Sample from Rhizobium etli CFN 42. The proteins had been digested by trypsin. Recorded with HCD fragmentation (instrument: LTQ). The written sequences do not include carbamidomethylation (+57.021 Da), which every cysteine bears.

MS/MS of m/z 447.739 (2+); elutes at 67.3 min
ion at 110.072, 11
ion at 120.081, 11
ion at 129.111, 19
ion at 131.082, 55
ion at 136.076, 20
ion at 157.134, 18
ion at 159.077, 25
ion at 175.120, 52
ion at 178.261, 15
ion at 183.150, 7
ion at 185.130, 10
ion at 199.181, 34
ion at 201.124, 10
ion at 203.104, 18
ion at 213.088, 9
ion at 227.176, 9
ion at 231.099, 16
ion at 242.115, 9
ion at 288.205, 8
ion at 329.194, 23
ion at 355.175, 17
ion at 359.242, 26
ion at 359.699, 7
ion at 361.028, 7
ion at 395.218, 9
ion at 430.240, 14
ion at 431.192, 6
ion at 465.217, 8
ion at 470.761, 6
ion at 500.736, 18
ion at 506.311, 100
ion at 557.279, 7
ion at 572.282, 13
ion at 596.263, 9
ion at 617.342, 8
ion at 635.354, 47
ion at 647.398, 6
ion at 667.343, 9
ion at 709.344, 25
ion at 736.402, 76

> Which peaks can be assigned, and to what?
175.120 y1 +R; 288.205 y2 +L; 359.242 y3 +A; 506.311 y4 +F; 635.354 y5 +E; 736.402 y6 +T; 159.077 b2 +SA; 617.342 y5-H2O; 359.699 y6-H2O^2+; 395.218 y7-H2O^2+; 242.115 b3-H2O; 131.082 a2; 157.134 internal AL-CO; 185.130 internal AL; 203.104 internal TE-CO; 213.088 internal TE-H2O; 231.099 internal TE; 120.081 immonium F

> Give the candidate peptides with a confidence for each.
SATEFALR, 0.99

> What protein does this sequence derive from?
Peptidoglycan binding protein (LysM domain involved in cell wall degradation) (RHE_CH01416, Q2KAB7), residues 520 to 527.

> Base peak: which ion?
m/z 506.311 is due to y4, that is, the last 4 residues (FALR), charge 1+.